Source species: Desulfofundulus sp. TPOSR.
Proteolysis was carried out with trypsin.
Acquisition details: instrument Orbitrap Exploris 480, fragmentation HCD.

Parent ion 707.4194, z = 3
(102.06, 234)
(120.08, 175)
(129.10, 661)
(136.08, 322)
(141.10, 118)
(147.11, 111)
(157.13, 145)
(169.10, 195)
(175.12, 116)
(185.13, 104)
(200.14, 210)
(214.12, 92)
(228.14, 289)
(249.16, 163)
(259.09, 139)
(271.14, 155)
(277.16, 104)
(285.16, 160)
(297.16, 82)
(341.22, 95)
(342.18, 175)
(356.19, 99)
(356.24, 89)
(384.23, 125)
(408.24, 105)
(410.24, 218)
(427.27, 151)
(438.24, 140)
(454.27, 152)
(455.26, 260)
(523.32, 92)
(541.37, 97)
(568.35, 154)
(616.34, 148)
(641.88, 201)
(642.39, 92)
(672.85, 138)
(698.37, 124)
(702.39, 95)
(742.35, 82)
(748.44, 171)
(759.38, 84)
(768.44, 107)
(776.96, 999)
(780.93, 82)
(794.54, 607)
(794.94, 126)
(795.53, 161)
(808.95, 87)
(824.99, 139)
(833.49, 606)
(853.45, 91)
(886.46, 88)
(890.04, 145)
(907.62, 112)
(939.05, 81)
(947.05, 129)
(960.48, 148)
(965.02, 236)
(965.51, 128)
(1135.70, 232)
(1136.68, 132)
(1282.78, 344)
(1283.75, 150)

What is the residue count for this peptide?
The peptide has 20 residues.

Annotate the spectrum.
- imm. F, 120.08
- y1-H2O, 129.10
- y1, 147.11
- internal LA-CO, 157.13
- internal LA, 185.13
- a3, 200.14
- internal VN, 214.12
- b3, 228.14
- internal GVN, 271.14
- internal LGN, 285.16
- internal NLL, 341.22
- b4, 342.18
- internal GVNL, 384.23
- a5, 427.27
- b5-NH3, 438.24
- b5, 455.26
- y5, 541.37
- b6, 568.35
- y11 2+, 641.88
- y13 2+, 748.44
- y14-NH3 2+, 768.44
- y14 2+, 776.96
- y7, 794.54
- y15-NH3 2+, 824.99
- y15 2+, 833.49
- y16 2+, 890.04
- y8, 907.62
- y17 2+, 947.05
- y10, 1135.70
- y11, 1282.78

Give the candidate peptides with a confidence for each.
AGVNLLGNVFNNIPRPLLAK
Conf.: 99%